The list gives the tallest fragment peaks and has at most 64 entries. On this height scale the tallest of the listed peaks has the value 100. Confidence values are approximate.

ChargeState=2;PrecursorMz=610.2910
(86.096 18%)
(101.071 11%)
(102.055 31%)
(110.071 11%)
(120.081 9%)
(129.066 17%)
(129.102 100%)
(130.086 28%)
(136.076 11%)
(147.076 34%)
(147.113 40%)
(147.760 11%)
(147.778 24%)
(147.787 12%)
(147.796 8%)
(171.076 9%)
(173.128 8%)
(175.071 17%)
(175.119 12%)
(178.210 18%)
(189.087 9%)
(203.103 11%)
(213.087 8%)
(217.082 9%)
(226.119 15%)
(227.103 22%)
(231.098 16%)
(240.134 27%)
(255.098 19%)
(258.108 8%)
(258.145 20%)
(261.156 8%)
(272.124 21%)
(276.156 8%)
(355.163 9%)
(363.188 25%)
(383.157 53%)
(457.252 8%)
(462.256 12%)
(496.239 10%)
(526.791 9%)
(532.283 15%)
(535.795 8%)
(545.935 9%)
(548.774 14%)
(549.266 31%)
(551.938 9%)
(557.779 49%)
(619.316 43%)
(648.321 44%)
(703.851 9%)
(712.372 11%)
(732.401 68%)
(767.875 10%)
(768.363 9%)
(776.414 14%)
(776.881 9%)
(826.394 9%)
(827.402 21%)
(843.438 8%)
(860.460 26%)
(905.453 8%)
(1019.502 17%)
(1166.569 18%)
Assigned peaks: -
Best candidate: not identified
Precursor neutral mass: 1218.567 Da

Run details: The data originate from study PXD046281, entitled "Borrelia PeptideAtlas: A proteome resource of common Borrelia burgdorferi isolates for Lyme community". Sample: Borreliella burgdorferi. The sample: run type: fraction series; strain: B31-5A4; extract: total proteome, high pH reversed-phase fractionation; fraction: fraction 7.